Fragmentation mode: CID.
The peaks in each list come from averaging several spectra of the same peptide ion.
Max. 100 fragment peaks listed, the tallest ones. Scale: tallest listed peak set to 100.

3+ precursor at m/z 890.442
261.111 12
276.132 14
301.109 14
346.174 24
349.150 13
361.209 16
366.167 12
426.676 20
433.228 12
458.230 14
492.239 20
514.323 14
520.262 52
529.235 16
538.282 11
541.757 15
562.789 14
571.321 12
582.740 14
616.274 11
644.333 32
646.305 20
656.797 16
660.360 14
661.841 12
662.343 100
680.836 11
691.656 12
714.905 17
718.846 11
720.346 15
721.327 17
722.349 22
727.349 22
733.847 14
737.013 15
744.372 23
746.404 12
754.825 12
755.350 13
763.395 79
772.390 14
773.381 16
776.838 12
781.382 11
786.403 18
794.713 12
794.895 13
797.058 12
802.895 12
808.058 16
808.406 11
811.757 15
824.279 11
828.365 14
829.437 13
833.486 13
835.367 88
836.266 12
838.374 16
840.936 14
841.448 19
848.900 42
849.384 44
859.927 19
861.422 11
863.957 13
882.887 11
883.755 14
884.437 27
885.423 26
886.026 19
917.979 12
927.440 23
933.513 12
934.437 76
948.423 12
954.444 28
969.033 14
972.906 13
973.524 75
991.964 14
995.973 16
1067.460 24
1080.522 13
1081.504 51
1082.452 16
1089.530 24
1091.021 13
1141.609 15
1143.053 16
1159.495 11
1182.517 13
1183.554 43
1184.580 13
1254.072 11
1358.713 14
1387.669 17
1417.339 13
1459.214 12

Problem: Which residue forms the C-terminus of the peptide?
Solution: Lysine, K.

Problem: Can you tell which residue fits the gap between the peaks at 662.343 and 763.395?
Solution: The difference is 101.052, which corresponds to threonine (T), residue mass 101.048.

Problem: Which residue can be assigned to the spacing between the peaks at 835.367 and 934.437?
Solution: gap=99.070; residue=valine (V); residue mass=99.068

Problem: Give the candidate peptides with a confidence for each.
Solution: YTVQGLTPLPASQMTFVDAESGQTK, probability 99%

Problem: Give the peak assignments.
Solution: 520.262 (y5), 720.346 (y7), 835.367 (y8), 934.437 (y9), 1081.504 (y10), 721.327 (y13^2), 1089.530 (y21^2), 492.239 (b4), 662.343 (b6), 763.395 (b7), 973.524 (b9), 1141.609 (b11), 995.973 (y19-NH3^2), 1080.522 (y21-H2O^2), 346.174 (b3-H2O), 644.333 (b6-H2O), 884.437 (prec-H2O^3), 616.274 (int(PASQMT))

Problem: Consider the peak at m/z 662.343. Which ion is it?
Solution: m/z 662.343 corresponds to b6, i.e. the first 6 residues (YTVQGL), charge 1+.